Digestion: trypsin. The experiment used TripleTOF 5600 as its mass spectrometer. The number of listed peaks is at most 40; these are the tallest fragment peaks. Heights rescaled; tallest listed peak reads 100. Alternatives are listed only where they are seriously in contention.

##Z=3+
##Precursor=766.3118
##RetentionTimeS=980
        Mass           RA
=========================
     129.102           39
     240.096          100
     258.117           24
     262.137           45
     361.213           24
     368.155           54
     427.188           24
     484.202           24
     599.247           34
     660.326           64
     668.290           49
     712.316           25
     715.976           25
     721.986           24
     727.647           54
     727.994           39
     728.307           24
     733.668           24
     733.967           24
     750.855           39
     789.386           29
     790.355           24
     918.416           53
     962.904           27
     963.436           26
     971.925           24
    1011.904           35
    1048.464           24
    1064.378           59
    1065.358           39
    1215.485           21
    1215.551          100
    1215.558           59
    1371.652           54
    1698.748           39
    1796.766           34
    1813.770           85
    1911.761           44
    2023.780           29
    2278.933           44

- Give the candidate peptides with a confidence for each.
  EQQDS[+79.9663]EERPAEEEGNQVDK
Conf.: very strong
Runners-up: none close

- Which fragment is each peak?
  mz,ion
1215.551,y11
240.096,b2-H2O
1813.770,y16-H3PO4
660.326,y6
1064.378,b8-H2O
368.155,b3-H2O
1371.652,y12
918.416,y8
262.137,y2
1911.761,y16
750.855,y13 2+
129.102,y1-H2O
1698.748,y15-H3PO4
1065.358,b8-NH3
1011.904,y17-NH3 2+
1796.766,y15
789.386,y7
361.213,y3